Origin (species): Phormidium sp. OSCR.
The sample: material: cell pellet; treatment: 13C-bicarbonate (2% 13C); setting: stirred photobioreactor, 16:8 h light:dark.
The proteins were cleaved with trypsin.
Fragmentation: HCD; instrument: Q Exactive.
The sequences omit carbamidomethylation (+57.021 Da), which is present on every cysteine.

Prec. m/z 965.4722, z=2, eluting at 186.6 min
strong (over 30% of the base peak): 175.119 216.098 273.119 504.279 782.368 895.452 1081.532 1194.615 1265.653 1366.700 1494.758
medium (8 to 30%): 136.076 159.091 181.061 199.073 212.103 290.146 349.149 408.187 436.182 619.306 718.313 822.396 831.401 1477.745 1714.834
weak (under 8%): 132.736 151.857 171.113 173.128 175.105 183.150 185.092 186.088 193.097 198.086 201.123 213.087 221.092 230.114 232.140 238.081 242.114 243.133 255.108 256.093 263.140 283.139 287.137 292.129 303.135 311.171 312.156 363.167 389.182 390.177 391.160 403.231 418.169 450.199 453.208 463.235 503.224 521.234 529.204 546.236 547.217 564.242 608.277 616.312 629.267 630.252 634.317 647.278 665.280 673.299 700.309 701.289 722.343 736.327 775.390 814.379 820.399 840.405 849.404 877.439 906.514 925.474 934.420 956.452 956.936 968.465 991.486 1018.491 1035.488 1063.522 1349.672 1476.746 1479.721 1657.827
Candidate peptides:
* SQGYQTALWLYDTIDR (prob. 99%)
Modified residues: none
Theoretical neutral mass: 1928.9268 Da
Explained intensity: 82%
Neutral mass: 1928.930 Da
Stretches of unproven order: S1-Q2
Matched peaks: {"Imm-Y": 136.076, "Imm-W": 159.091, "y1": 175.119, "internal-QG": 186.088, "internal-GY-CO": 193.097, "b2-H2O": 198.086, "b2-NH3": 199.073, "internal-QT-H2O": 212.103, "b2": 216.098, "internal-GY": 221.092, "internal-QT": 230.114, "b3-H2O": 255.108, "b3-NH3": 256.093, "b3": 273.119, "y2": 290.146, "internal-YQ": 292.129, "internal-QGY": 349.149, "y3": 403.231, "a4": 408.187, "b4-H2O": 418.169, "b4": 436.182, "internal-GYQT": 450.199, "internal-WLY": 463.235, "y4": 504.279, "b5-H2O": 546.236, "b5-NH3": 547.217, "b5": 564.242, "y5": 619.306, "b6-H2O": 647.278, "b7-H2O": 718.313, "b7": 736.327, "y6": 782.368, "b8-H2O": 831.401, "b8": 849.404, "y7-H2O": 877.439, "y7": 895.452, "b9": 1035.488, "y8-H2O": 1063.522, "y8": 1081.532, "y9": 1194.615, "y10": 1265.653, "y11-NH3": 1349.672, "y11": 1366.700, "y12-H2O": 1476.746, "y12-NH3": 1477.745, "y12": 1494.758, "y13": 1657.827, "y14": 1714.834}